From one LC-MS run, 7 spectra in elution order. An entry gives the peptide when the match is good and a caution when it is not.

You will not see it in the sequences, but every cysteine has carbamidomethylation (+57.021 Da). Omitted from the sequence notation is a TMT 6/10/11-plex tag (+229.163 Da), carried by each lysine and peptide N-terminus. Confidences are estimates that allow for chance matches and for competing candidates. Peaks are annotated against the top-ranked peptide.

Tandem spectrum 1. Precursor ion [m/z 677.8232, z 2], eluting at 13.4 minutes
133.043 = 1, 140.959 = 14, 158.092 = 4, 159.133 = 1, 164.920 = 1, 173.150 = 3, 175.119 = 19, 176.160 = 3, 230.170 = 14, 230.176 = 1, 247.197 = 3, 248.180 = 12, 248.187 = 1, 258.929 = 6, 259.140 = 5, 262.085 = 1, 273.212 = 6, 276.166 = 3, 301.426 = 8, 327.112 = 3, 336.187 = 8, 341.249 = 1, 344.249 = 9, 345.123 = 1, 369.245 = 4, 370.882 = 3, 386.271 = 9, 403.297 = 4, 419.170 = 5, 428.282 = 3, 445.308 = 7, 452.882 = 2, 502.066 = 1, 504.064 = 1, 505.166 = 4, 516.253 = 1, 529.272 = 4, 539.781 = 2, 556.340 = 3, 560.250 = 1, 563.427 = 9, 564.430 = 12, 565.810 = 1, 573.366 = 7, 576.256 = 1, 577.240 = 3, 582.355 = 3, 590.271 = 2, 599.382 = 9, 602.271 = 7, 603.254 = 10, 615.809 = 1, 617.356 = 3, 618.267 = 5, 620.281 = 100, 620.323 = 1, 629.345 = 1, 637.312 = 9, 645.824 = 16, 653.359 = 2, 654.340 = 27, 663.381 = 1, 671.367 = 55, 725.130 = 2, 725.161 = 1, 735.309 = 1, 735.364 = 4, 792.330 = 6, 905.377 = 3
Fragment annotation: 175.119 [y1]; 276.166 [y2]; 620.281 [y5]; 735.309 [y6]; 386.271 [b1]; 735.364 [b4]; 158.092 [y1-NH3]; 259.140 [y2-NH3]; 419.170 [y3-NH3]; 602.271 [y5-H2O]; 603.254 [y5-NH3]; 905.377 [y8-CH4SO]; 556.340 [b3-CH4SO]; 671.367 [b4-CH4SO]; 445.308 [a2]; 645.824 [parent-CH4SO^2]; 327.112 [PSC-H2O internal]; 345.123 [PSC internal]; 133.043 [imm C(cam)]; 230.170 [intact tag]
Best hit: RSM(+15.99)DPSCTR
Certainty: 99%

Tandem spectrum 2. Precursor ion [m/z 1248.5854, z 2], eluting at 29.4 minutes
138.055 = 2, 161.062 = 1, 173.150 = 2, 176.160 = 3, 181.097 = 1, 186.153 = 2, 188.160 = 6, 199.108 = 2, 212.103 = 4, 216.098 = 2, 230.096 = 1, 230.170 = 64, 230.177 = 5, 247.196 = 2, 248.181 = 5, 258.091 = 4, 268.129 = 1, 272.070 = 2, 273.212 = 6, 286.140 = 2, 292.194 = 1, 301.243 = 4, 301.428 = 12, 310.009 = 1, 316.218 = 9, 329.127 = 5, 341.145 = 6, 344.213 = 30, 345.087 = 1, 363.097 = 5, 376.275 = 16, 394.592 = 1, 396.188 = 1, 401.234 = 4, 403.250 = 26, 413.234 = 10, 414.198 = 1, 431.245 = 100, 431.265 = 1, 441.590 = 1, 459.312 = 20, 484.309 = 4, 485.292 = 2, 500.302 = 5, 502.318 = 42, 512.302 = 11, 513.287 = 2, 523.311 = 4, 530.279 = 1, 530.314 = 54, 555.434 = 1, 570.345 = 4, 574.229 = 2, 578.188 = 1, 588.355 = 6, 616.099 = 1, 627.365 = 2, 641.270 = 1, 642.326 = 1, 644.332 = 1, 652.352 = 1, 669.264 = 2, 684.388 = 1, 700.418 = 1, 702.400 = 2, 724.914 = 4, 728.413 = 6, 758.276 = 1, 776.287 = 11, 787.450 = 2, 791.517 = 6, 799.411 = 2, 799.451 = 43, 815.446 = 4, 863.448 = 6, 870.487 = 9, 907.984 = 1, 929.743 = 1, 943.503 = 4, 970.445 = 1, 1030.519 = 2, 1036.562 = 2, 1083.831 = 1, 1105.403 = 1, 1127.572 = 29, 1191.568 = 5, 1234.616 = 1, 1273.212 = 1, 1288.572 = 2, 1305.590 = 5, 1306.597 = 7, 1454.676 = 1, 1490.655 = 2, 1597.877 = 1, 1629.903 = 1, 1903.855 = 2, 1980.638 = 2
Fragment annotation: 376.275 [y1]; 523.311 [y2]; 652.352 [y3]; 863.448 [y5]; 1191.568 [y8]; 1306.597 [y9]; 344.213 [b1]; 431.245 [b2]; 530.314 [b3]; 627.365 [b4]; 728.413 [b5]; 815.446 [b6]; 943.503 [b7]; 1305.590 [b10]; 459.312 [y2-CH4SO]; 588.355 [y3-CH4SO]; 702.400 [y4-CH4SO]; 799.451 [y5-CH4SO]; 870.487 [y6-CH4SO]; 1030.519 [y7-CH4SO]; 1127.572 [y8-CH4SO]; 413.234 [b2-H2O]; 512.302 [b3-H2O]; 513.287 [b3-NH3]; 1288.572 [b10-NH3]; 316.218 [a1]; 403.250 [a2]; 502.318 [a3]; 700.418 [a5]; 787.450 [a6]; 181.097 [PT-H2O internal]; 199.108 [PT internal]; 212.103 [PN internal]; 216.098 [SQ internal]; 230.096 [PC-CO internal]; 258.091 [PC internal]; 268.129 [PTS-H2O internal]; 286.140 [PTS internal]; 329.127 [PCA internal]; 341.145 [PNE internal]; 345.087 [CSD-H2O internal]; 363.097 [CSD internal]; 414.198 [PTSQ internal]; 574.229 [PTSQC internal]; 669.264 [PCAPNE internal]; 230.170 [intact tag]
Best hit: NSVPTSQCSDPCAPNEM(+15.99)K
Certainty: 99%

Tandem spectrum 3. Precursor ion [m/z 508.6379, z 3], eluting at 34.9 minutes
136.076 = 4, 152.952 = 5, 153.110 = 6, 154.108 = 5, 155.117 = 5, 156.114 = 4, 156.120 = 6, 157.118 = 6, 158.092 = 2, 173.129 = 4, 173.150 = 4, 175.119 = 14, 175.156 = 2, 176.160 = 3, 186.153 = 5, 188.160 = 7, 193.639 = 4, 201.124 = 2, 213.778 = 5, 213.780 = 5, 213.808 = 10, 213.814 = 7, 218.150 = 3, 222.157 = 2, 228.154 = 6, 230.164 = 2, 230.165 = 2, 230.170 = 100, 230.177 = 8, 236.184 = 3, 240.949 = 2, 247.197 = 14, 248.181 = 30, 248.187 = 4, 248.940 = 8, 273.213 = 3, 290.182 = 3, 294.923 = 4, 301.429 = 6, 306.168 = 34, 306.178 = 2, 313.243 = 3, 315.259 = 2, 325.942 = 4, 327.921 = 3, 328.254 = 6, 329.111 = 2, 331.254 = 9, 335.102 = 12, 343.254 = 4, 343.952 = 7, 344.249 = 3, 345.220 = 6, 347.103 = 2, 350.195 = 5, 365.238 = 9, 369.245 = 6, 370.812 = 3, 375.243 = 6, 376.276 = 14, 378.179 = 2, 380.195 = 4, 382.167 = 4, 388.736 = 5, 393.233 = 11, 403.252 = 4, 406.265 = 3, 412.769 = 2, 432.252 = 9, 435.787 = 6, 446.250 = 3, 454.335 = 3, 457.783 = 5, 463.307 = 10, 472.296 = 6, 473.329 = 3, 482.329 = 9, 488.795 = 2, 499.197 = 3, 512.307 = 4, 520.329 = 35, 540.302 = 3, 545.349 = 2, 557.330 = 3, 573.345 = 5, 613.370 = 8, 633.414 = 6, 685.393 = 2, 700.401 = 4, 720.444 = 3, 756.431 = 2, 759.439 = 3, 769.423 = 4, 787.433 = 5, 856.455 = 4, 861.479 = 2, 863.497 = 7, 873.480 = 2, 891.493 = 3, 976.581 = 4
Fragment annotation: 376.276 [y1]; 463.307 [y2]; 520.329 [y3]; 633.414 [y4]; 720.444 [y5]; 193.639 [b1^2]; 891.493 [b6]; 446.250 [b6^2]; 482.329 [b2-NH3]; 613.370 [b3-NH3]; 700.401 [b4-NH3]; 787.433 [b5-NH3]; 873.480 [b6-H2O]; 863.497 [a6]; 230.170 [intact tag]
Best hit: RLMSSSLGSK
Certainty: 99%

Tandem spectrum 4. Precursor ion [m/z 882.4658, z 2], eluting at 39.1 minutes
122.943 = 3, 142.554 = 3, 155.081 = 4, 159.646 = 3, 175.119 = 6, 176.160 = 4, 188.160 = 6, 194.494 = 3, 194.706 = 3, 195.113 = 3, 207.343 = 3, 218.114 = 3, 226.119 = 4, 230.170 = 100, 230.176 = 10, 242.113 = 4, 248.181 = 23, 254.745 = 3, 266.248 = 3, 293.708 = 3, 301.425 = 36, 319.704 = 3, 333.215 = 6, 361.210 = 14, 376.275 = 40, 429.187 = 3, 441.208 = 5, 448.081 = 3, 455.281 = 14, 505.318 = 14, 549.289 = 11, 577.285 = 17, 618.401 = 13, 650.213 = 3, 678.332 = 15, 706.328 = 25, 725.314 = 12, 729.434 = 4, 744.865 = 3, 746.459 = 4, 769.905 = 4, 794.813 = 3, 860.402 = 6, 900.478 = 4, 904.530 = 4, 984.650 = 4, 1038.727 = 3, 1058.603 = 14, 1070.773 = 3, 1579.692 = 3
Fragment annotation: 376.275 [y1]; 505.318 [y2]; 746.459 [y5]; 1058.603 [y8]; 361.210 [b1]; 706.328 [b4]; 729.434 [y5-NH3]; 333.215 [a1]; 577.285 [a3]; 678.332 [a4]; 230.170 [intact tag]
Best hit: MEDTSPQAVAEK
Certainty: 60%

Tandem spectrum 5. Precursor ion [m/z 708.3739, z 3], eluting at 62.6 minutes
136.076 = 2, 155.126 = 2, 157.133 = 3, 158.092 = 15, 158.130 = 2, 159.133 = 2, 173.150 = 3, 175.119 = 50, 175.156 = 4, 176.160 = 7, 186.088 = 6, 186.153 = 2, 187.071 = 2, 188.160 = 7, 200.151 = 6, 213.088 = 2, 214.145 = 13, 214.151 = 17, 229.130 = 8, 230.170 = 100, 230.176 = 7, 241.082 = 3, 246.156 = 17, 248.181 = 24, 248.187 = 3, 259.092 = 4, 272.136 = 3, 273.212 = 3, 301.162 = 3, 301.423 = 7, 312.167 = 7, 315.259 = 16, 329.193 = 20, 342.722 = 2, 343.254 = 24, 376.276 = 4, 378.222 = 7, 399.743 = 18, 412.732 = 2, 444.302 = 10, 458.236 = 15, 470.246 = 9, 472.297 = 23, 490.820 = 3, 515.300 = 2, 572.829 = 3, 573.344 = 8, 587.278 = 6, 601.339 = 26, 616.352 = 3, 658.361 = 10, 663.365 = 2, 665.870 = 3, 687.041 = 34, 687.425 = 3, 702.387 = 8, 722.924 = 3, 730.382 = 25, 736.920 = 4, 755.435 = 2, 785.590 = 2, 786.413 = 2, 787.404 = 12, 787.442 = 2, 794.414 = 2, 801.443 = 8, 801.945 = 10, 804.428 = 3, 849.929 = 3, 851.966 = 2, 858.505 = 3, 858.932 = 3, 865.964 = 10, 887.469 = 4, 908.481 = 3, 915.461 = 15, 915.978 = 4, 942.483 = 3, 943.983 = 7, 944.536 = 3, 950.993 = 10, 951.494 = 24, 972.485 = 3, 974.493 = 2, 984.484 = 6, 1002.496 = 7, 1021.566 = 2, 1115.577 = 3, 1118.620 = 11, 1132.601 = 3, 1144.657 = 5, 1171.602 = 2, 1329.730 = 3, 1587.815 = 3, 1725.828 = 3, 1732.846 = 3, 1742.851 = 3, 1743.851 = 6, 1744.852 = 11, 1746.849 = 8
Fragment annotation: 175.119 [y1]; 246.156 [y2]; 343.254 [b1]; 472.297 [b2]; 601.339 [b3]; 730.382 [b4]; 787.404 [b5]; 915.461 [b6]; 1002.496 [b7]; 1115.577 [b8]; 736.920 [b9^2]; 801.443 [b10^2]; 865.964 [b11^2]; 158.092 [y1-NH3]; 229.130 [y2-NH3]; 329.193 [y3-CH4SO]; 458.236 [y4-CH4SO]; 587.278 [y5-CH4SO]; 944.536 [y6-CH4SO]; 1144.657 [y8-CH4SO]; 1329.730 [y10-CH4SO]; 1587.815 [y12-CH4SO]; 984.484 [b7-H2O]; 315.259 [a1]; 444.302 [a2]; 573.344 [a3]; 702.387 [a4]; 887.469 [a6]; 974.493 [a7]; 687.041 [parent-CH4SO^3]; 616.352 [KEE internal]; 687.425 [SLKE internal]; 230.170 [intact tag]; 801.945 [b10^2 M+1]
Best hit: LEEEGQSLKEEM(+15.99)AR
Certainty: 99%

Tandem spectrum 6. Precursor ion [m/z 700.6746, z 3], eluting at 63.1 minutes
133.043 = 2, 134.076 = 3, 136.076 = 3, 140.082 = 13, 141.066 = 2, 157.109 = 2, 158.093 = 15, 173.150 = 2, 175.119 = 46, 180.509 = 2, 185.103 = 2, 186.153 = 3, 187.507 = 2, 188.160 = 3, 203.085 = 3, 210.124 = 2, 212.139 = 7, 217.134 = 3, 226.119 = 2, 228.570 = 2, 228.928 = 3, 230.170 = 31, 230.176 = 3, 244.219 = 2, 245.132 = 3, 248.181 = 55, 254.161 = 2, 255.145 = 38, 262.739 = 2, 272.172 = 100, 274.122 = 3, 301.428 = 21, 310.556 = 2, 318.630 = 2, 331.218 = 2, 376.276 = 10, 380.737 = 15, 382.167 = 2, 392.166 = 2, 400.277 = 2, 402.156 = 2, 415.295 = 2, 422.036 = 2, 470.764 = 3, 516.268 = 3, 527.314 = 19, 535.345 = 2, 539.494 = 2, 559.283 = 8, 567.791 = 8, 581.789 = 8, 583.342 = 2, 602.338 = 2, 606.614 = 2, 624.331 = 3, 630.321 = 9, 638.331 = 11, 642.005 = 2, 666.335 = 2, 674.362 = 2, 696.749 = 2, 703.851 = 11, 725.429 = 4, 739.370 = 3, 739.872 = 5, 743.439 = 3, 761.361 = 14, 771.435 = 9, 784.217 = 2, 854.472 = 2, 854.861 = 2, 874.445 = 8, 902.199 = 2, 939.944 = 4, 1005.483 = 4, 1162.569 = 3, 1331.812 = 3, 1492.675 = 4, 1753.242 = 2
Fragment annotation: 175.119 [y1]; 272.172 [y2]; 559.283 [y5]; 630.321 [y6]; 761.361 [y7]; 874.445 [y8]; 1005.483 [y9]; 331.218 [b1]; 157.109 [y1-H2O]; 158.093 [y1-NH3]; 254.161 [y2-H2O]; 255.145 [y2-NH3]; 1492.675 [y13-CH4SO]; 527.314 [b3-NH3]; 771.435 [b5-NH3]; 1162.569 [b8-CH4SO]; 203.085 [MA internal]; 245.132 [MI internal]; 274.122 [MAA internal]; 392.166 [PFM(+15.99) internal]; 133.043 [imm C(cam)]; 230.170 [intact tag]
Best hit: TGRPFM(+15.99)CMIMAASEPR
Certainty: 90%
Close rivals: TGRPFMCM(+15.99)IMAASEPR (10%)
Positional isomers that this scan does not fully resolve.

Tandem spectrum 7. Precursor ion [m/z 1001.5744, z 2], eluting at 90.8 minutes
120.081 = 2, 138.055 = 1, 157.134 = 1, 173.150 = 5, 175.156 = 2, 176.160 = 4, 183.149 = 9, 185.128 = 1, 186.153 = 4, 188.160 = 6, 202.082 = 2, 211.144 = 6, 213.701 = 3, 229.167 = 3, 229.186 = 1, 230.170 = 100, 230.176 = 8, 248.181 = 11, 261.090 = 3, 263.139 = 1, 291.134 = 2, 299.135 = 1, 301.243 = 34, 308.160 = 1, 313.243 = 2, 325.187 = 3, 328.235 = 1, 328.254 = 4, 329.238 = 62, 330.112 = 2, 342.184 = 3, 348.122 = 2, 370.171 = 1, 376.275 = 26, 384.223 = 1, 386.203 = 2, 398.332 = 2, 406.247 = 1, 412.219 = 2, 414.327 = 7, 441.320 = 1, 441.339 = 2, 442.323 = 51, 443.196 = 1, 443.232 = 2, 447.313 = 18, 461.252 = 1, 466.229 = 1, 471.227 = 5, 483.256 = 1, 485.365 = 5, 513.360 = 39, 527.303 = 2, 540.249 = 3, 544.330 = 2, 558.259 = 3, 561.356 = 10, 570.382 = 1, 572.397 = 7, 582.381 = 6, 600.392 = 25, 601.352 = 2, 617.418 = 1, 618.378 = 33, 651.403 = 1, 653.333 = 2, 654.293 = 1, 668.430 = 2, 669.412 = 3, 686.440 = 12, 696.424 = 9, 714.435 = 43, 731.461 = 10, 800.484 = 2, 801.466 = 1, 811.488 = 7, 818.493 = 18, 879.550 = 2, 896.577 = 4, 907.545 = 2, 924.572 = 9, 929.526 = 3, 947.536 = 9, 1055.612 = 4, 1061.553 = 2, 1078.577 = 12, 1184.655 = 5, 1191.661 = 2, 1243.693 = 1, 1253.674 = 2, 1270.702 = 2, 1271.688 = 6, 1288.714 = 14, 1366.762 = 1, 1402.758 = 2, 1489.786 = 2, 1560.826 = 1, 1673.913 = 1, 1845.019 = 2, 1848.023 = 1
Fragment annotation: 376.275 [y1]; 447.313 [y2]; 561.356 [y3]; 618.378 [y4]; 731.461 [y5]; 818.493 [y6]; 947.536 [y7]; 1078.577 [y8]; 1191.661 [y9]; 1288.714 [y10]; 1402.758 [y11]; 1489.786 [y12]; 1560.826 [y13]; 1673.913 [y14]; 329.238 [b1]; 442.323 [b2]; 513.360 [b3]; 600.392 [b4]; 714.435 [b5]; 811.488 [b6]; 924.572 [b7]; 1055.612 [b8]; 1184.655 [b9]; 1271.688 [b10]; 544.330 [y3-NH3]; 601.352 [y4-NH3]; 800.484 [y6-H2O]; 801.466 [y6-NH3]; 929.526 [y7-H2O]; 1061.553 [y8-NH3]; 1270.702 [y10-H2O]; 582.381 [b4-H2O]; 696.424 [b5-H2O]; 907.545 [b7-NH3]; 1253.674 [b10-H2O]; 1366.762 [b11-H2O]; 301.243 [a1]; 414.327 [a2]; 485.365 [a3]; 572.397 [a4]; 686.440 [a5]; 896.577 [a7]; 1243.693 [a10]; 157.134 [LA-CO internal]; 183.149 [PI-CO internal]; 185.128 [LA internal]; 202.082 [SN internal]; 211.144 [PI internal]; 261.090 [ME internal]; 299.135 [SNP internal]; 325.187 [NPI internal]; 330.112 [MES-H2O internal]; 342.184 [PIM internal]; 348.122 [MES internal]; 370.171 [ASNP internal]; 386.203 [LASN internal]; 412.219 [SNPI internal]; 471.227 [PIME internal]; 558.259 [PIMES internal]; 230.170 [intact tag]
Best hit: VLASNPIMESIGNAK
Certainty: 99%

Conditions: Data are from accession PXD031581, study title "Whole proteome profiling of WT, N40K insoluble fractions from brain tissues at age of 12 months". The material is from Mus musculus. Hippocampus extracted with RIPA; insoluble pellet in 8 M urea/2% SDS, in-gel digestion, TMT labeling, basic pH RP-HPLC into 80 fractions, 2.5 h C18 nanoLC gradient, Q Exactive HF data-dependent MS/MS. Experimental condition: run type: fraction series; material: hippocampus; time: 12 months of age; extract: RIPA-insoluble fraction (8 M urea, 2% SDS); tmt mix: wild type and N40K transgenic; fraction: 29. Enzyme: trypsin. Tandem mass spectra were obtained on Q Exactive HF by means of HCD fragmentation.